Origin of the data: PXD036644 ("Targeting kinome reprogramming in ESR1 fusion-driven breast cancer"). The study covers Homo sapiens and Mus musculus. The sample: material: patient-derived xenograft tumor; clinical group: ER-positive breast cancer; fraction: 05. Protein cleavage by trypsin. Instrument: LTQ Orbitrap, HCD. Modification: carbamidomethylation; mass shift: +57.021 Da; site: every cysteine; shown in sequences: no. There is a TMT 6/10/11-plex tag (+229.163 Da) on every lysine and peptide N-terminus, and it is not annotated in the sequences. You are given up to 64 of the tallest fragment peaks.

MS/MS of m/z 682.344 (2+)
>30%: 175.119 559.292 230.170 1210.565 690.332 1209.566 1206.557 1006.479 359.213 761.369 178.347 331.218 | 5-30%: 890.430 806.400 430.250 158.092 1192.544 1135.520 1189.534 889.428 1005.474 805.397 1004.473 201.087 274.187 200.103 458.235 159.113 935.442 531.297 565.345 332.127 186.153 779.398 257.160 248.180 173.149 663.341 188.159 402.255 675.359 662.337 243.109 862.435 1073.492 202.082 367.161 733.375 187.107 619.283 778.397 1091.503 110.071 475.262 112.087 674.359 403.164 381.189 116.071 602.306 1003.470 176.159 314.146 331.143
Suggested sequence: EAEMAQNSVR, 99%
Calculated monoisotopic mass: 1362.6765 Da
Matched intensity: 56%
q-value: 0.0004
Observed mass: 1362.673 Da
Peptide ends: one end was not made by the enzyme
Identified fragments:
ion	m/z
imm(R-NH3)	112.087
y1-NH3	158.092
int SV-CO	159.113
y1	175.119
int SV	187.107
int AQ	200.103
int AE	201.087
int NS	202.082
tag ion	230.170
int QN	243.109
y2-NH3	257.160
y2	274.187
int AQN	314.146
int MAQ	331.143
a1	331.218
int AEM	332.127
b1	359.213
a2	402.255
int AEMA	403.164
b2	430.250
y4-NH3	458.235
y4	475.262
a3	531.297
b3	559.292
a4	662.337
y6	674.359
b4	690.332
a5	733.375
b5	761.369
y7	805.397
b6	889.428
b7	1003.470
y9	1005.474